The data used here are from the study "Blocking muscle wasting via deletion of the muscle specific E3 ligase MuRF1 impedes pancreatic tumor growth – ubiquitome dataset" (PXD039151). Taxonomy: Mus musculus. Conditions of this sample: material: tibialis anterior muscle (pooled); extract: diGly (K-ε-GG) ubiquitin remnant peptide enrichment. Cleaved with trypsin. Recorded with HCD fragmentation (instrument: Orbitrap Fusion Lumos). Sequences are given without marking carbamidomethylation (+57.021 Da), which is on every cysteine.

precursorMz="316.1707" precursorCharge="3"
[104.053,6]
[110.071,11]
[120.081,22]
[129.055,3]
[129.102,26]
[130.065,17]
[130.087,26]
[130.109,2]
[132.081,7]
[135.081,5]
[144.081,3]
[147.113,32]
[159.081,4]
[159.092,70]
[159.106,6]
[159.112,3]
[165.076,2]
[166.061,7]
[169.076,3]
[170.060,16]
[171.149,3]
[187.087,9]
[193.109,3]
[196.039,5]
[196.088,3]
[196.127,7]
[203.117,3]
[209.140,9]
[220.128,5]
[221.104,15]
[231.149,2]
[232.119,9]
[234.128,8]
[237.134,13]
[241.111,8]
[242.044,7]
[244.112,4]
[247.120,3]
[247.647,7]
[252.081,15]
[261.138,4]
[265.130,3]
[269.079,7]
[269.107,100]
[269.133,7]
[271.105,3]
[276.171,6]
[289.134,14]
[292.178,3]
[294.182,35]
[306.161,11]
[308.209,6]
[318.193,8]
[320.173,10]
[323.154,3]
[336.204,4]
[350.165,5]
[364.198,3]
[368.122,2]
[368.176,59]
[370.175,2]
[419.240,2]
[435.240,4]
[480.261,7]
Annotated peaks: 147.113: y1 +K, 294.182: y2 +F, 480.261: y3 +W, 269.107: b2 +MH, 368.176: b3 +V, 234.128: b4++ +V, 129.102: y1-H2O, 130.087: y1-NH3, 276.171: y2-H2O, 232.119: y3-NH3++, 350.165: b3-H2O, 241.111: a2, 209.140: internal HV-CO, 237.134: internal HV, 336.204: internal HVV, 104.053: M immonium, 110.071: H immonium, 120.081: F immonium, 159.092: W immonium
Sequences that fit: {"MHVVWFK": "almost certain"}
Molecular formula: C47H67N11O8S; Theoretical neutral mass: 945.4895 Da; Precursor error: +0.8 ppm; Share of listed intensity explained: 63%; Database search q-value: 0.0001; Protein: Titin (Ttn, A2ASS6); Protein's organism: Mus musculus; Observed mass: 945.490 Da; Stretches of unproven order: M1-H2